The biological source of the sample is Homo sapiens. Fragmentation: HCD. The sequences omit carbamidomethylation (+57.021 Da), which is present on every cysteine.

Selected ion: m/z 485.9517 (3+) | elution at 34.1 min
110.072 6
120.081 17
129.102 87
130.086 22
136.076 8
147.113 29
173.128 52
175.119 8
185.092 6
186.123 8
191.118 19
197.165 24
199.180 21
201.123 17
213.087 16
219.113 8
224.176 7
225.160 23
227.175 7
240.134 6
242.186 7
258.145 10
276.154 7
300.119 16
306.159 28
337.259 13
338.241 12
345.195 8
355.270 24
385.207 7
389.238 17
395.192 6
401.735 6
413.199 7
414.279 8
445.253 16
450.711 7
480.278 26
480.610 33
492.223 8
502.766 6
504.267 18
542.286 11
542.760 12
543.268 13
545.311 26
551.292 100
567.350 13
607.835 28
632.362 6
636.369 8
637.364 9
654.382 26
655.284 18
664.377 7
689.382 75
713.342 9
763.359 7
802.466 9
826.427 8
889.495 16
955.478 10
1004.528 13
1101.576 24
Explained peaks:
147.113  y1
276.154  y2
389.238  y3
504.267  y4
632.362  y5
689.382  y6
345.195  y6++
802.466  y7
401.735  y7++
889.495  y8
445.253  y8++
1004.528  y9
502.766  y9++
1101.576  y10
551.292  y10++
607.835  y11++
664.377  y12++
242.186  b2
355.270  b3
567.350  b5
654.382  b6
129.102  y1-H2O
130.086  y1-NH3
258.145  y2-H2O
542.286  y10-H2O++
224.176  b2-H2O
225.160  b2-NH3
337.259  b3-H2O
338.241  b3-NH3
636.369  b6-H2O
480.278  parent-NH3+++
173.128  internal-SI-CO
185.092  internal-PD-CO
186.123  internal-GK
199.180  internal-LI-CO
201.123  internal-SI
213.087  internal-PD
227.175  internal-LI
300.119  internal-PDS
413.199  internal-IPDS
480.610  parent-NH3+++ 13C
Peptide: KLIPDSIGKDIEK
Confidence: very strong
Formula: C65H114N16O21
Explained intensity: 76%
Backbone bonds with an ion: 12 of 12
Taxon: Homo sapiens
Neutral mass: 1454.833 Da